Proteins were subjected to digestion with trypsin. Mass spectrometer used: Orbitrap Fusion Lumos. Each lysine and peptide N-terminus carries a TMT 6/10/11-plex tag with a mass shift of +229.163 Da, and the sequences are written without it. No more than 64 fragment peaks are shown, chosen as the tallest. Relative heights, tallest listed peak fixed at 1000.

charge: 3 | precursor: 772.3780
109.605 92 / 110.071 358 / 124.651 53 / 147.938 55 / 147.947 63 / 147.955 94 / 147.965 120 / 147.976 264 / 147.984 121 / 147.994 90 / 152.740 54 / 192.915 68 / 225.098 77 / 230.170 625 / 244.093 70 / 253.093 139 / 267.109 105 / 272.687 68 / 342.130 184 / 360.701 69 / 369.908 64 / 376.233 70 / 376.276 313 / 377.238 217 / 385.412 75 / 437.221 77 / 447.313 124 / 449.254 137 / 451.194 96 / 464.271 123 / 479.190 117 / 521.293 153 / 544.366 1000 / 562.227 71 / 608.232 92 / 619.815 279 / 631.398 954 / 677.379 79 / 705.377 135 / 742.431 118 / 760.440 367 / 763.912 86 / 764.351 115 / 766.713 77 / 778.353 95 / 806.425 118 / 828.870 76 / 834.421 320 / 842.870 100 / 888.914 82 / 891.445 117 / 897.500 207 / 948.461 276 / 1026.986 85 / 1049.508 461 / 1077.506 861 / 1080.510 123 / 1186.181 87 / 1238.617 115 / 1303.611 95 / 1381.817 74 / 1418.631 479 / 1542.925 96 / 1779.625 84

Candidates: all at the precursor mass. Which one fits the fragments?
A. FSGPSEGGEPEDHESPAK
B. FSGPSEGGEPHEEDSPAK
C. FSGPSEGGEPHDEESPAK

Answer: A
Looking at matched b and y ions, we get 22 for A, 16 for B and 18 for C.

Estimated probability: 99%
Fragment assignments: imm H (110.071) | int DH-CO (225.098) | whole tag (230.170) | int EGG (244.093) | int DH (253.093) | int HE (267.109) | y(3)^2 (272.687) | int PED (342.130) | y(1) (376.276) | b(1) (377.238) | y(2) (447.313) | y(6)^2 (449.254) | int HESP (451.194) | b(2) (464.271) | int PEDH (479.190) | b(3) (521.293) | y(3) (544.366) | int PEDHE (608.232) | y(9)^2 (619.815) | y(4) (631.398) | a(5) (677.379) | b(5) (705.377) | y(5)-H2O (742.431) | y(5) (760.440) | b(13)^2 (778.353) | a(6) (806.425) | b(6) (834.421) | b(14)^2 (842.870) | y(15)-H2O^2 (888.914) | b(7) (891.445) | y(6) (897.500) | b(8) (948.461) | a(9) (1049.508) | b(9) (1077.506) | y(9) (1238.617) | b(11) (1303.611) | b(12) (1418.631)